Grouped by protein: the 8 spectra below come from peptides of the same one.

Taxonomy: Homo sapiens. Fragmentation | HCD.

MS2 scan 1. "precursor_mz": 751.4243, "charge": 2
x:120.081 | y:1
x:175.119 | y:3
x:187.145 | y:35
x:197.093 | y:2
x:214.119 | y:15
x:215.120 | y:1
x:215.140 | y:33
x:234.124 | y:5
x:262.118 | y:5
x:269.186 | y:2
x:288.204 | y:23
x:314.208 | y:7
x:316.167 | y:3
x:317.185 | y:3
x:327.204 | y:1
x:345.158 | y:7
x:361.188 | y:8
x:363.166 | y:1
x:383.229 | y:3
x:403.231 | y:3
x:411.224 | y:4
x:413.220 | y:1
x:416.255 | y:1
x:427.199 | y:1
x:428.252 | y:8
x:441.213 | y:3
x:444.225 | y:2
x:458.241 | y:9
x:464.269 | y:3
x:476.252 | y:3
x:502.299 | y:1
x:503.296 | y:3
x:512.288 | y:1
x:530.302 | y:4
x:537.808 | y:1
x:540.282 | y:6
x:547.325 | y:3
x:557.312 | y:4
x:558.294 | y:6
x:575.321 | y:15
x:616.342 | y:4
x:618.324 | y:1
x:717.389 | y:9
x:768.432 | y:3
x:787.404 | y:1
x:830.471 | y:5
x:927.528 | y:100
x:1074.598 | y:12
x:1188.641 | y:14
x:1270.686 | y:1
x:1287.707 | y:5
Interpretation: TIVNFPITNVDLR
Confidence: very high
Peak annotations:
x:120.081 | y:1 | ion:Imm-F
x:175.119 | y:3 | ion:y1
x:187.145 | y:35 | ion:a2
x:197.093 | y:2 | ion:unassigned
x:214.119 | y:15 | ion:int(VN)
x:215.120 | y:1 | ion:unassigned
x:215.140 | y:33 | ion:b2
x:234.124 | y:5 | ion:int(NF-CO)
x:262.118 | y:5 | ion:int(NF)
x:269.186 | y:2 | ion:unassigned
x:288.204 | y:23 | ion:y2
x:314.208 | y:7 | ion:b3
x:316.167 | y:3 | ion:unassigned
x:317.185 | y:3 | ion:unassigned
x:327.204 | y:1 | ion:int(IVN)
x:345.158 | y:7 | ion:unassigned
x:361.188 | y:8 | ion:int(VNF)
x:363.166 | y:1 | ion:unassigned
x:383.229 | y:3 | ion:unassigned
x:403.231 | y:3 | ion:y3
x:411.224 | y:4 | ion:b4-NH3
x:413.220 | y:1 | ion:unassigned
x:416.255 | y:1 | ion:unassigned
x:427.199 | y:1 | ion:unassigned
x:428.252 | y:8 | ion:b4
x:441.213 | y:3 | ion:unassigned
x:444.225 | y:2 | ion:unassigned
x:458.241 | y:9 | ion:int(VNFP)
x:464.269 | y:3 | ion:y8^2
x:476.252 | y:3 | ion:unassigned
x:502.299 | y:1 | ion:y4
x:503.296 | y:3 | ion:unassigned
x:512.288 | y:1 | ion:unassigned
x:530.302 | y:4 | ion:unassigned
x:537.808 | y:1 | ion:y9^2
x:540.282 | y:6 | ion:unassigned
x:547.325 | y:3 | ion:a5
x:557.312 | y:4 | ion:b5-H2O
x:558.294 | y:6 | ion:b5-NH3
x:575.321 | y:15 | ion:b5
x:616.342 | y:4 | ion:y5
x:618.324 | y:1 | ion:unassigned
x:717.389 | y:9 | ion:y6
x:768.432 | y:3 | ion:b7-NH3
x:787.404 | y:1 | ion:unassigned
x:830.471 | y:5 | ion:y7
x:927.528 | y:100 | ion:y8
x:1074.598 | y:12 | ion:y9
x:1188.641 | y:14 | ion:y10
x:1270.686 | y:1 | ion:y11-NH3
x:1287.707 | y:5 | ion:y11

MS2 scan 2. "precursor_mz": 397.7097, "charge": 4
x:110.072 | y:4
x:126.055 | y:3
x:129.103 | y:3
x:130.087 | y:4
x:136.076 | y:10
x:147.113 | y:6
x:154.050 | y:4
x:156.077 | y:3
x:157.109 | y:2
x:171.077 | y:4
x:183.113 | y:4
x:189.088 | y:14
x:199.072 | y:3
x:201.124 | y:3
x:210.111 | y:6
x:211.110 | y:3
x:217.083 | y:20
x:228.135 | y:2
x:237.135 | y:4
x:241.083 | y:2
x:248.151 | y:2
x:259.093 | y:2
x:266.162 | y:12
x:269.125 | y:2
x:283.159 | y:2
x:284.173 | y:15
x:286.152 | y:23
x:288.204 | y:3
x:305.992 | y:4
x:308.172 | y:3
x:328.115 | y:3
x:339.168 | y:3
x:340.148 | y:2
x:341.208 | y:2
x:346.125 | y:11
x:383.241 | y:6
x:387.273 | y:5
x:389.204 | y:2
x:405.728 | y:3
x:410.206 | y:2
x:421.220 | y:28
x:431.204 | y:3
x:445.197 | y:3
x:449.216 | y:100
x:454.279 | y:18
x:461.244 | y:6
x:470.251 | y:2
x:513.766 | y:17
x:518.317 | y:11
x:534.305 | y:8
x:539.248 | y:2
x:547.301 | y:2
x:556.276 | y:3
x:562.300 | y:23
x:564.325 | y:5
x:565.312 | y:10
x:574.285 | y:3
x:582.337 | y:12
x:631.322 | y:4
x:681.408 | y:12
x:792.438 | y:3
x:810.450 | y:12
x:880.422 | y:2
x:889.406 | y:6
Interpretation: REYLSEEVQAVHK
Confidence: very high
Peak annotations:
x:110.072 | y:4 | ion:Imm-H
x:126.055 | y:3 | ion:unassigned
x:129.103 | y:3 | ion:y1-H2O
x:130.087 | y:4 | ion:y1-NH3
x:136.076 | y:10 | ion:Imm-Y
x:147.113 | y:6 | ion:y1
x:154.050 | y:4 | ion:unassigned
x:156.077 | y:3 | ion:unassigned
x:157.109 | y:2 | ion:unassigned
x:171.077 | y:4 | ion:unassigned
x:183.113 | y:4 | ion:int(LS-H2O)
x:189.088 | y:14 | ion:int(SE-CO)
x:199.072 | y:3 | ion:int(SE-H2O)
x:201.124 | y:3 | ion:int(LS)
x:210.111 | y:6 | ion:unassigned
x:211.110 | y:3 | ion:unassigned
x:217.083 | y:20 | ion:int(SE)
x:228.135 | y:2 | ion:int(VQ)
x:237.135 | y:4 | ion:int(VH)
x:241.083 | y:2 | ion:int(EE-H2O)
x:248.151 | y:2 | ion:unassigned
x:259.093 | y:2 | ion:int(EE)
x:266.162 | y:12 | ion:y2-H2O
x:269.125 | y:2 | ion:b2-NH3
x:283.159 | y:2 | ion:y5-NH3^2
x:284.173 | y:15 | ion:y2
x:286.152 | y:23 | ion:b2
x:288.204 | y:3 | ion:unassigned
x:305.992 | y:4 | ion:unassigned
x:308.172 | y:3 | ion:int(AVH)
x:328.115 | y:3 | ion:int(SEE-H2O)
x:339.168 | y:3 | ion:unassigned
x:340.148 | y:2 | ion:unassigned
x:341.208 | y:2 | ion:y6^2
x:346.125 | y:11 | ion:int(SEE)
x:383.241 | y:6 | ion:y3
x:387.273 | y:5 | ion:unassigned
x:389.204 | y:2 | ion:unassigned
x:405.728 | y:3 | ion:y7^2
x:410.206 | y:2 | ion:unassigned
x:421.220 | y:28 | ion:a3
x:431.204 | y:3 | ion:b3-H2O
x:445.197 | y:3 | ion:int(SEEV)
x:449.216 | y:100 | ion:b3
x:454.279 | y:18 | ion:y4
x:461.244 | y:6 | ion:y8-H2O^2
x:470.251 | y:2 | ion:y8^2
x:513.766 | y:17 | ion:y9^2
x:518.317 | y:11 | ion:unassigned
x:534.305 | y:8 | ion:a4
x:539.248 | y:2 | ion:unassigned
x:547.301 | y:2 | ion:unassigned
x:556.276 | y:3 | ion:unassigned
x:562.300 | y:23 | ion:b4
x:564.325 | y:5 | ion:unassigned
x:565.312 | y:10 | ion:y5-NH3
x:574.285 | y:3 | ion:unassigned
x:582.337 | y:12 | ion:y5
x:631.322 | y:4 | ion:b5-H2O
x:681.408 | y:12 | ion:y6
x:792.438 | y:3 | ion:y7-H2O
x:810.450 | y:12 | ion:y7
x:880.422 | y:2 | ion:unassigned
x:889.406 | y:6 | ion:b7-H2O

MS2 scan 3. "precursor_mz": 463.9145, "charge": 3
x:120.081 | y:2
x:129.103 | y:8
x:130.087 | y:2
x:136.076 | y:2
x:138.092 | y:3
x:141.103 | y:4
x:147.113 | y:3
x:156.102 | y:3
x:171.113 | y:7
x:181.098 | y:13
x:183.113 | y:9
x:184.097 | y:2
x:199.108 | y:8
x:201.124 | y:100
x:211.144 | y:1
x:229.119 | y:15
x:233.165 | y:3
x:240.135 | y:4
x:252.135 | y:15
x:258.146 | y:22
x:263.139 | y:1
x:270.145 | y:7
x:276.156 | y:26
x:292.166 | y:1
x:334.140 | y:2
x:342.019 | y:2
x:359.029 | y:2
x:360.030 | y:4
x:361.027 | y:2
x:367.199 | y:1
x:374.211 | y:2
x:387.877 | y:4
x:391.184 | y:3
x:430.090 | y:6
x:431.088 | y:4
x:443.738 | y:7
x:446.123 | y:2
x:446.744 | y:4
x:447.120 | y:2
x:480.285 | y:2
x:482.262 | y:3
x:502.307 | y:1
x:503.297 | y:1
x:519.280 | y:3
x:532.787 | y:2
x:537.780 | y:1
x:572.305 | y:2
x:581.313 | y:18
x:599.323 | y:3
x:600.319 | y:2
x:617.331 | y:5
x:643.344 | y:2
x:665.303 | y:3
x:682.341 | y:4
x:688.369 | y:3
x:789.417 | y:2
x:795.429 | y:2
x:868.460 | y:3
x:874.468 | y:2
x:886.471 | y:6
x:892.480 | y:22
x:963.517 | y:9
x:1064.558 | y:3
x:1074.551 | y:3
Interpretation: DLPTAPLYKDEK
Confidence: very high
Peak annotations:
x:120.081 | y:2 | ion:unassigned
x:129.103 | y:8 | ion:y1-H2O
x:130.087 | y:2 | ion:y1-NH3
x:136.076 | y:2 | ion:Imm-Y
x:138.092 | y:3 | ion:unassigned
x:141.103 | y:4 | ion:unassigned
x:147.113 | y:3 | ion:y1
x:156.102 | y:3 | ion:unassigned
x:171.113 | y:7 | ion:int(PT-CO)
x:181.098 | y:13 | ion:int(PT-H2O)
x:183.113 | y:9 | ion:unassigned
x:184.097 | y:2 | ion:unassigned
x:199.108 | y:8 | ion:int(PT)
x:201.124 | y:100 | ion:a2
x:211.144 | y:1 | ion:int(LP)
x:229.119 | y:15 | ion:b2
x:233.165 | y:3 | ion:unassigned
x:240.135 | y:4 | ion:unassigned
x:252.135 | y:15 | ion:int(PTA-H2O)
x:258.146 | y:22 | ion:y2-H2O
x:263.139 | y:1 | ion:unassigned
x:270.145 | y:7 | ion:int(PTA)
x:276.156 | y:26 | ion:y2
x:292.166 | y:1 | ion:int(YK)
x:334.140 | y:2 | ion:unassigned
x:342.019 | y:2 | ion:unassigned
x:359.029 | y:2 | ion:unassigned
x:360.030 | y:4 | ion:unassigned
x:361.027 | y:2 | ion:unassigned
x:367.199 | y:1 | ion:int(PTAP)
x:374.211 | y:2 | ion:int(PLY)
x:387.877 | y:4 | ion:y10^3
x:391.184 | y:3 | ion:y3
x:430.090 | y:6 | ion:unassigned
x:431.088 | y:4 | ion:unassigned
x:443.738 | y:7 | ion:unassigned
x:446.123 | y:2 | ion:unassigned
x:446.744 | y:4 | ion:y7^2
x:447.120 | y:2 | ion:unassigned
x:480.285 | y:2 | ion:int(PTAPL)
x:482.262 | y:3 | ion:y8^2
x:502.307 | y:1 | ion:int(PLYK)
x:503.297 | y:1 | ion:unassigned
x:519.280 | y:3 | ion:y4
x:532.787 | y:2 | ion:y9^2
x:537.780 | y:1 | ion:unassigned
x:572.305 | y:2 | ion:y10-H2O^2
x:581.313 | y:18 | ion:y10^2
x:599.323 | y:3 | ion:unassigned
x:600.319 | y:2 | ion:unassigned
x:617.331 | y:5 | ion:int(PLYKD)
x:643.344 | y:2 | ion:int(PTAPLY)
x:665.303 | y:3 | ion:unassigned
x:682.341 | y:4 | ion:y5
x:688.369 | y:3 | ion:unassigned
x:789.417 | y:2 | ion:unassigned
x:795.429 | y:2 | ion:y6
x:868.460 | y:3 | ion:unassigned
x:874.468 | y:2 | ion:y7-H2O
x:886.471 | y:6 | ion:unassigned
x:892.480 | y:22 | ion:y7
x:963.517 | y:9 | ion:y8
x:1064.558 | y:3 | ion:y9
x:1074.551 | y:3 | ion:unassigned

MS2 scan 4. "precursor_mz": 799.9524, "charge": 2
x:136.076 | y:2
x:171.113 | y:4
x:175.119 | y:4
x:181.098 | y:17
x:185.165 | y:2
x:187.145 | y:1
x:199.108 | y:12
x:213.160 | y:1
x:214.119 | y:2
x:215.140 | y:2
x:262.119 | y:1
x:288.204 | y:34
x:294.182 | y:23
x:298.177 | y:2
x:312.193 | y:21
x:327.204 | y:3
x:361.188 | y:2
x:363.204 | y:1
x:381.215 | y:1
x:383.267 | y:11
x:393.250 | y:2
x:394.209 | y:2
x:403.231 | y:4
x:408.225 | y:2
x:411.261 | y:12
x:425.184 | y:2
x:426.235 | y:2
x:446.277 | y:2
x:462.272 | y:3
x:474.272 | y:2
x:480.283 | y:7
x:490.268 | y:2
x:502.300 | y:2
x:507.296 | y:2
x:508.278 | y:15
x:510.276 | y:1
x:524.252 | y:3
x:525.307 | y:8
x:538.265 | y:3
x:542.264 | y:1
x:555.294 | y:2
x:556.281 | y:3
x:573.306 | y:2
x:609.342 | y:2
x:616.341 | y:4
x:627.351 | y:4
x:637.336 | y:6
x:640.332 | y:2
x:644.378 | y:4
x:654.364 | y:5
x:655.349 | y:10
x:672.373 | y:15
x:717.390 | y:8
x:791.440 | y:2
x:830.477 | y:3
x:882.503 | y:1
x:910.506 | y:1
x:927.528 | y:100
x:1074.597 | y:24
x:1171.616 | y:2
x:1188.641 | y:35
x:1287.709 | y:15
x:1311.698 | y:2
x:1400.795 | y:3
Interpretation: PTIVNFPITNVDLR
Confidence: very high
Peak annotations:
x:136.076 | y:2 | ion:unassigned
x:171.113 | y:4 | ion:a2
x:175.119 | y:4 | ion:y1
x:181.098 | y:17 | ion:b2-H2O
x:185.165 | y:2 | ion:int(IV-CO)
x:187.145 | y:1 | ion:int(TI-CO)
x:199.108 | y:12 | ion:b2
x:213.160 | y:1 | ion:int(IV)
x:214.119 | y:2 | ion:int(VN)
x:215.140 | y:2 | ion:int(TI)
x:262.119 | y:1 | ion:int(NF)
x:288.204 | y:34 | ion:y2
x:294.182 | y:23 | ion:b3-H2O
x:298.177 | y:2 | ion:unassigned
x:312.193 | y:21 | ion:b3
x:327.204 | y:3 | ion:int(IVN)
x:361.188 | y:2 | ion:int(VNF)
x:363.204 | y:1 | ion:unassigned
x:381.215 | y:1 | ion:unassigned
x:383.267 | y:11 | ion:a4
x:393.250 | y:2 | ion:b4-H2O
x:394.209 | y:2 | ion:unassigned
x:403.231 | y:4 | ion:y3
x:408.225 | y:2 | ion:unassigned
x:411.261 | y:12 | ion:b4
x:425.184 | y:2 | ion:unassigned
x:426.235 | y:2 | ion:int(PITN)
x:446.277 | y:2 | ion:unassigned
x:462.272 | y:3 | ion:unassigned
x:474.272 | y:2 | ion:int(IVNF)
x:480.283 | y:7 | ion:unassigned
x:490.268 | y:2 | ion:unassigned
x:502.300 | y:2 | ion:y4
x:507.296 | y:2 | ion:b5-H2O
x:508.278 | y:15 | ion:b5-NH3
x:510.276 | y:1 | ion:unassigned
x:524.252 | y:3 | ion:unassigned
x:525.307 | y:8 | ion:b5
x:538.265 | y:3 | ion:unassigned
x:542.264 | y:1 | ion:unassigned
x:555.294 | y:2 | ion:unassigned
x:556.281 | y:3 | ion:unassigned
x:573.306 | y:2 | ion:unassigned
x:609.342 | y:2 | ion:unassigned
x:616.341 | y:4 | ion:y5
x:627.351 | y:4 | ion:unassigned
x:637.336 | y:6 | ion:unassigned
x:640.332 | y:2 | ion:int(PITNVD)
x:644.378 | y:4 | ion:a6
x:654.364 | y:5 | ion:b6-H2O
x:655.349 | y:10 | ion:b6-NH3
x:672.373 | y:15 | ion:b6
x:717.390 | y:8 | ion:y6
x:791.440 | y:2 | ion:prec-NH3^2
x:830.477 | y:3 | ion:y7
x:882.503 | y:1 | ion:b8
x:910.506 | y:1 | ion:y8-NH3
x:927.528 | y:100 | ion:y8
x:1074.597 | y:24 | ion:y9
x:1171.616 | y:2 | ion:y10-NH3
x:1188.641 | y:35 | ion:y10
x:1287.709 | y:15 | ion:y11
x:1311.698 | y:2 | ion:b12
x:1400.795 | y:3 | ion:y12

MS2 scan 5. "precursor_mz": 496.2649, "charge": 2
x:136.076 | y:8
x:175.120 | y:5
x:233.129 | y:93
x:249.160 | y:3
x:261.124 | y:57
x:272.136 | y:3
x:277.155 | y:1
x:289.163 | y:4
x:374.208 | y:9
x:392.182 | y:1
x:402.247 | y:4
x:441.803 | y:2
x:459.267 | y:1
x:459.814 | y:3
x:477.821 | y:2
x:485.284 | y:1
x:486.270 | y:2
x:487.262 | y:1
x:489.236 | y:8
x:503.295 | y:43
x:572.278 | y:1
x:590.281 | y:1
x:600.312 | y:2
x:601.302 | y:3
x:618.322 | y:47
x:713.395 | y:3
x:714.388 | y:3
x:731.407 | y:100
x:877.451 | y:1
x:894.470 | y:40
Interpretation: PYLDTINR
Confidence: very high
Peak annotations:
x:136.076 | y:8 | ion:Imm-Y
x:175.120 | y:5 | ion:y1
x:233.129 | y:93 | ion:a2
x:249.160 | y:3 | ion:int(YL-CO)
x:261.124 | y:57 | ion:b2
x:272.136 | y:3 | ion:y2-NH3
x:277.155 | y:1 | ion:int(YL)
x:289.163 | y:4 | ion:y2
x:374.208 | y:9 | ion:b3
x:392.182 | y:1 | ion:int(YLD)
x:402.247 | y:4 | ion:y3
x:441.803 | y:2 | ion:unassigned
x:459.267 | y:1 | ion:unassigned
x:459.814 | y:3 | ion:unassigned
x:477.821 | y:2 | ion:unassigned
x:485.284 | y:1 | ion:y4-H2O
x:486.270 | y:2 | ion:y4-NH3
x:487.262 | y:1 | ion:prec-H2O^2
x:489.236 | y:8 | ion:b4
x:503.295 | y:43 | ion:y4
x:572.278 | y:1 | ion:b5-H2O
x:590.281 | y:1 | ion:b5
x:600.312 | y:2 | ion:y5-H2O
x:601.302 | y:3 | ion:unassigned
x:618.322 | y:47 | ion:y5
x:713.395 | y:3 | ion:y6-H2O
x:714.388 | y:3 | ion:unassigned
x:731.407 | y:100 | ion:y6
x:877.451 | y:1 | ion:y7-NH3
x:894.470 | y:40 | ion:y7

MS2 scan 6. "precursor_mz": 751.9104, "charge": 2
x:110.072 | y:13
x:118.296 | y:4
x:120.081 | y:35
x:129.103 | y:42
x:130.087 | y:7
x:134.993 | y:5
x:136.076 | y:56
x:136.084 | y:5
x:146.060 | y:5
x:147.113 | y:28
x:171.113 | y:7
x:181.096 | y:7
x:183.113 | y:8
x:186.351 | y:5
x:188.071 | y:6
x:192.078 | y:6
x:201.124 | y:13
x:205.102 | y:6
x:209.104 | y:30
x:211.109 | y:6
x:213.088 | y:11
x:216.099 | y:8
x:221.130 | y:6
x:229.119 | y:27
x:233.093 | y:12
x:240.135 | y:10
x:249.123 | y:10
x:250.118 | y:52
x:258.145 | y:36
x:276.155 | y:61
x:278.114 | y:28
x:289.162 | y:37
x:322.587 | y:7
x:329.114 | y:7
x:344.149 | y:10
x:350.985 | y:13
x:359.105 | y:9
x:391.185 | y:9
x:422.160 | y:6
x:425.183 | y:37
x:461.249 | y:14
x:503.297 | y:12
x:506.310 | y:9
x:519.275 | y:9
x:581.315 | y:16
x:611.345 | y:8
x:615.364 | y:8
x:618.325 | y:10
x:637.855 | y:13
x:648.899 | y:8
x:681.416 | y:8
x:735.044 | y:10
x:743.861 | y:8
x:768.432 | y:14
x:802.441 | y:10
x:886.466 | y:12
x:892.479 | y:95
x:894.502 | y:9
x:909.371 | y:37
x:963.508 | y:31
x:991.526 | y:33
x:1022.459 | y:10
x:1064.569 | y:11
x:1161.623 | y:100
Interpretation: LDLPTAPLYKDEK
Confidence: very high
Peak annotations:
x:110.072 | y:13 | ion:unassigned
x:118.296 | y:4 | ion:unassigned
x:120.081 | y:35 | ion:unassigned
x:129.103 | y:42 | ion:y1-H2O
x:130.087 | y:7 | ion:y1-NH3
x:134.993 | y:5 | ion:unassigned
x:136.076 | y:56 | ion:Imm-Y
x:136.084 | y:5 | ion:unassigned
x:146.060 | y:5 | ion:unassigned
x:147.113 | y:28 | ion:y1
x:171.113 | y:7 | ion:unassigned
x:181.096 | y:7 | ion:unassigned
x:183.113 | y:8 | ion:unassigned
x:186.351 | y:5 | ion:unassigned
x:188.071 | y:6 | ion:unassigned
x:192.078 | y:6 | ion:unassigned
x:201.124 | y:13 | ion:a2
x:205.102 | y:6 | ion:unassigned
x:209.104 | y:30 | ion:unassigned
x:211.109 | y:6 | ion:b2-H2O
x:213.088 | y:11 | ion:unassigned
x:216.099 | y:8 | ion:unassigned
x:221.130 | y:6 | ion:unassigned
x:229.119 | y:27 | ion:b2
x:233.093 | y:12 | ion:unassigned
x:240.135 | y:10 | ion:unassigned
x:249.123 | y:10 | ion:unassigned
x:250.118 | y:52 | ion:unassigned
x:258.145 | y:36 | ion:y2-H2O
x:276.155 | y:61 | ion:y2
x:278.114 | y:28 | ion:unassigned
x:289.162 | y:37 | ion:unassigned
x:322.587 | y:7 | ion:unassigned
x:329.114 | y:7 | ion:unassigned
x:344.149 | y:10 | ion:unassigned
x:350.985 | y:13 | ion:unassigned
x:359.105 | y:9 | ion:unassigned
x:391.185 | y:9 | ion:y3
x:422.160 | y:6 | ion:unassigned
x:425.183 | y:37 | ion:unassigned
x:461.249 | y:14 | ion:unassigned
x:503.297 | y:12 | ion:unassigned
x:506.310 | y:9 | ion:unassigned
x:519.275 | y:9 | ion:y4
x:581.315 | y:16 | ion:y10^2
x:611.345 | y:8 | ion:b6
x:615.364 | y:8 | ion:unassigned
x:618.325 | y:10 | ion:unassigned
x:637.855 | y:13 | ion:y11^2
x:648.899 | y:8 | ion:unassigned
x:681.416 | y:8 | ion:unassigned
x:735.044 | y:10 | ion:unassigned
x:743.861 | y:8 | ion:unassigned
x:768.432 | y:14 | ion:unassigned
x:802.441 | y:10 | ion:unassigned
x:886.466 | y:12 | ion:unassigned
x:892.479 | y:95 | ion:y7
x:894.502 | y:9 | ion:unassigned
x:909.371 | y:37 | ion:unassigned
x:963.508 | y:31 | ion:y8
x:991.526 | y:33 | ion:unassigned
x:1022.459 | y:10 | ion:unassigned
x:1064.569 | y:11 | ion:y9
x:1161.623 | y:100 | ion:y10

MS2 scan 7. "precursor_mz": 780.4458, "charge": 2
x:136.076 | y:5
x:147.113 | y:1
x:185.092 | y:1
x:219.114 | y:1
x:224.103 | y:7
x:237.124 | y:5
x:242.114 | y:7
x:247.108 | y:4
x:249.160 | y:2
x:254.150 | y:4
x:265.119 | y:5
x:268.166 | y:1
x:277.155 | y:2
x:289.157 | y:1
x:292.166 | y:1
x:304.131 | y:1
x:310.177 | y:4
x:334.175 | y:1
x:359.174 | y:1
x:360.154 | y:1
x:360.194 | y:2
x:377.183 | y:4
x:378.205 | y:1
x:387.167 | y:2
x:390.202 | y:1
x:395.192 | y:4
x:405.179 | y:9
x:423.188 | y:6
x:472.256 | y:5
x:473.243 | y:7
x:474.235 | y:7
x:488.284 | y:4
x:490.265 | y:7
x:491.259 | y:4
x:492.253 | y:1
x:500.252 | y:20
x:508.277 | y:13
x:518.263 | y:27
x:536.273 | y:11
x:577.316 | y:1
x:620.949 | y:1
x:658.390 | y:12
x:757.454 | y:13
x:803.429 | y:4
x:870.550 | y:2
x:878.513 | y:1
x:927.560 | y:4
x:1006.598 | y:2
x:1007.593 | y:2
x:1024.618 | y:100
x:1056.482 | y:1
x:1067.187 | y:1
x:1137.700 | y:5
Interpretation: GTTYLPGIVGLNNIK
Confidence: very high
Peak annotations:
x:136.076 | y:5 | ion:Imm-Y
x:147.113 | y:1 | ion:y1
x:185.092 | y:1 | ion:unassigned
x:219.114 | y:1 | ion:unassigned
x:224.103 | y:7 | ion:unassigned
x:237.124 | y:5 | ion:int(TY-CO)
x:242.114 | y:7 | ion:b3-H2O
x:247.108 | y:4 | ion:int(TY-H2O)
x:249.160 | y:2 | ion:int(YL-CO)
x:254.150 | y:4 | ion:unassigned
x:265.119 | y:5 | ion:int(TY)
x:268.166 | y:1 | ion:int(LPG)
x:277.155 | y:2 | ion:int(YL)
x:289.157 | y:1 | ion:unassigned
x:292.166 | y:1 | ion:unassigned
x:304.131 | y:1 | ion:unassigned
x:310.177 | y:4 | ion:unassigned
x:334.175 | y:1 | ion:unassigned
x:359.174 | y:1 | ion:unassigned
x:360.154 | y:1 | ion:unassigned
x:360.194 | y:2 | ion:int(TYL-H2O)
x:377.183 | y:4 | ion:unassigned
x:378.205 | y:1 | ion:int(TYL)
x:387.167 | y:2 | ion:unassigned
x:390.202 | y:1 | ion:unassigned
x:395.192 | y:4 | ion:a4
x:405.179 | y:9 | ion:b4-H2O
x:423.188 | y:6 | ion:b4
x:472.256 | y:5 | ion:unassigned
x:473.243 | y:7 | ion:unassigned
x:474.235 | y:7 | ion:unassigned
x:488.284 | y:4 | ion:y4
x:490.265 | y:7 | ion:unassigned
x:491.259 | y:4 | ion:unassigned
x:492.253 | y:1 | ion:unassigned
x:500.252 | y:20 | ion:unassigned
x:508.277 | y:13 | ion:a5
x:518.263 | y:27 | ion:b5-H2O
x:536.273 | y:11 | ion:b5
x:577.316 | y:1 | ion:unassigned
x:620.949 | y:1 | ion:unassigned
x:658.390 | y:12 | ion:y6
x:757.454 | y:13 | ion:y7
x:803.429 | y:4 | ion:b8
x:870.550 | y:2 | ion:y8
x:878.513 | y:1 | ion:unassigned
x:927.560 | y:4 | ion:y9
x:1006.598 | y:2 | ion:unassigned
x:1007.593 | y:2 | ion:y10-NH3
x:1024.618 | y:100 | ion:y10
x:1056.482 | y:1 | ion:unassigned
x:1067.187 | y:1 | ion:unassigned
x:1137.700 | y:5 | ion:y11

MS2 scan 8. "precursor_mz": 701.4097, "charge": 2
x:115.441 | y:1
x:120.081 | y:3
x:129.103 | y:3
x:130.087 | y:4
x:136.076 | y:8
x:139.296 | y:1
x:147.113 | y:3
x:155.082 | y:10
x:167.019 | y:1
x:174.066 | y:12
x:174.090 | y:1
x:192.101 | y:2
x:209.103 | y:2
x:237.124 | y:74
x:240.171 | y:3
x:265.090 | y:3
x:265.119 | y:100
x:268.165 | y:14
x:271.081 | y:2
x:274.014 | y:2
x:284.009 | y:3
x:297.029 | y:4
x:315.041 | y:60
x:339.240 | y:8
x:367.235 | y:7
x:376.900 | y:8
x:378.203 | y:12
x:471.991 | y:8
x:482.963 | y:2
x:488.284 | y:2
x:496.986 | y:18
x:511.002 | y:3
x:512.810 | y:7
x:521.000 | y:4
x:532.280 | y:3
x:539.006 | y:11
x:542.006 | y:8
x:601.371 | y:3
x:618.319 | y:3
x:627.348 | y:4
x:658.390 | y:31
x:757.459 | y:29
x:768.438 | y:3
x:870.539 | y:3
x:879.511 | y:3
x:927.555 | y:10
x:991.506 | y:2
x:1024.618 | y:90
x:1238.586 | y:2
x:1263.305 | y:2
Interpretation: TYLPGIVGLNNIK
Confidence: very high
Peak annotations:
x:115.441 | y:1 | ion:unassigned
x:120.081 | y:3 | ion:unassigned
x:129.103 | y:3 | ion:y1-H2O
x:130.087 | y:4 | ion:y1-NH3
x:136.076 | y:8 | ion:Imm-Y
x:139.296 | y:1 | ion:unassigned
x:147.113 | y:3 | ion:y1
x:155.082 | y:10 | ion:int(PG)
x:167.019 | y:1 | ion:unassigned
x:174.066 | y:12 | ion:unassigned
x:174.090 | y:1 | ion:unassigned
x:192.101 | y:2 | ion:unassigned
x:209.103 | y:2 | ion:unassigned
x:237.124 | y:74 | ion:a2
x:240.171 | y:3 | ion:unassigned
x:265.090 | y:3 | ion:unassigned
x:265.119 | y:100 | ion:b2
x:268.165 | y:14 | ion:int(LPG)
x:271.081 | y:2 | ion:unassigned
x:274.014 | y:2 | ion:unassigned
x:284.009 | y:3 | ion:unassigned
x:297.029 | y:4 | ion:unassigned
x:315.041 | y:60 | ion:unassigned
x:339.240 | y:8 | ion:unassigned
x:367.235 | y:7 | ion:int(PGIV)
x:376.900 | y:8 | ion:unassigned
x:378.203 | y:12 | ion:b3
x:471.991 | y:8 | ion:unassigned
x:482.963 | y:2 | ion:unassigned
x:488.284 | y:2 | ion:y4
x:496.986 | y:18 | ion:unassigned
x:511.002 | y:3 | ion:unassigned
x:512.810 | y:7 | ion:y10^2
x:521.000 | y:4 | ion:unassigned
x:532.280 | y:3 | ion:b5
x:539.006 | y:11 | ion:unassigned
x:542.006 | y:8 | ion:unassigned
x:601.371 | y:3 | ion:y5
x:618.319 | y:3 | ion:unassigned
x:627.348 | y:4 | ion:b6-H2O
x:658.390 | y:31 | ion:y6
x:757.459 | y:29 | ion:y7
x:768.438 | y:3 | ion:unassigned
x:870.539 | y:3 | ion:y8
x:879.511 | y:3 | ion:unassigned
x:927.555 | y:10 | ion:y9
x:991.506 | y:2 | ion:unassigned
x:1024.618 | y:90 | ion:y10
x:1238.586 | y:2 | ion:unassigned
x:1263.305 | y:2 | ion:unassigned

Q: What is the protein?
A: Ubiquitin carboxyl-terminal hydrolase 39 (USP39, Q53GS9).

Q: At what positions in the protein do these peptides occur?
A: PYLDTINR (106-113), GTTYLPGIVGLNNIK (217-231), TYLPGIVGLNNIK (219-231), LDLPTAPLYKDEK (393-405), DLPTAPLYKDEK (394-405), PTIVNFPITNVDLR (468-481), TIVNFPITNVDLR (469-481), REYLSEEVQAVHK (481-493).

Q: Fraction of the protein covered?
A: That is 62 of 565 residues, so 11%.